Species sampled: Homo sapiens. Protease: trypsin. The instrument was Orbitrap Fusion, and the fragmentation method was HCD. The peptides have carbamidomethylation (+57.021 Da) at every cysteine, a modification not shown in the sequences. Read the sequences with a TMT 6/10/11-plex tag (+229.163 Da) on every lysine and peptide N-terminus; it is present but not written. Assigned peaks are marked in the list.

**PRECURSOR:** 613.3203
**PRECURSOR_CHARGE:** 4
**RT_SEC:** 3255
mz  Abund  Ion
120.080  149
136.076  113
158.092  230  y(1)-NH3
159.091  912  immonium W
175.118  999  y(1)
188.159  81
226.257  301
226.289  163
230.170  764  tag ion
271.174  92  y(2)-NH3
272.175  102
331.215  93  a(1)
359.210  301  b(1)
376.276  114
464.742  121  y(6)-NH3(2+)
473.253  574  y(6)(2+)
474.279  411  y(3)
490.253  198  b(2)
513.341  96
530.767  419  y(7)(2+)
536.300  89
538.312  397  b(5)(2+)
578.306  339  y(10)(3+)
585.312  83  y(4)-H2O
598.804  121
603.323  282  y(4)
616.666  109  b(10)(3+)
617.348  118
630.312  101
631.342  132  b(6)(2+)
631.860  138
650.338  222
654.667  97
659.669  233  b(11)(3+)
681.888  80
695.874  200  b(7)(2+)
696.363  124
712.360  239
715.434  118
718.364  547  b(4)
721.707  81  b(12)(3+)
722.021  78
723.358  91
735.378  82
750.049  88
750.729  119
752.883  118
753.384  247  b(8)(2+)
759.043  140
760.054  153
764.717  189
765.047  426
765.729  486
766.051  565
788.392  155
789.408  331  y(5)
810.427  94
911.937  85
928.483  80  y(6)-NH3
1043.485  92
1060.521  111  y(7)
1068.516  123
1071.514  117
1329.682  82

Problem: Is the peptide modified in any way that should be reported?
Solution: No, there is none to report.

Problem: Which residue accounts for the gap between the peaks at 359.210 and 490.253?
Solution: The residue matching the gap of 131.043 is methionine (M), residue mass 131.040.

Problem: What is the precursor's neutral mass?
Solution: The expression (m/z − 1.00728) × 4 evaluates to 2449.252 Da.

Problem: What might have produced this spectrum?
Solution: EMIDKWEDRWEWLR
How sure: 99%

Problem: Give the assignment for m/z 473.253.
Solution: The peak at m/z 473.253 comes from y(6)(2+), that is, the last 6 residues (RWEWLR), charge 2+.

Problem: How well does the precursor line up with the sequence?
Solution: The mass error is -4.0 ppm, as the calculated m/z is 613.3227.

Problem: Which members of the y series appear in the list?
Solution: y1, y3, y4, y5, y6, y7 and y10.

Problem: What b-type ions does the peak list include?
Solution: b1, b2, b4, b5, b6, b7, b8, b10, b11 and b12.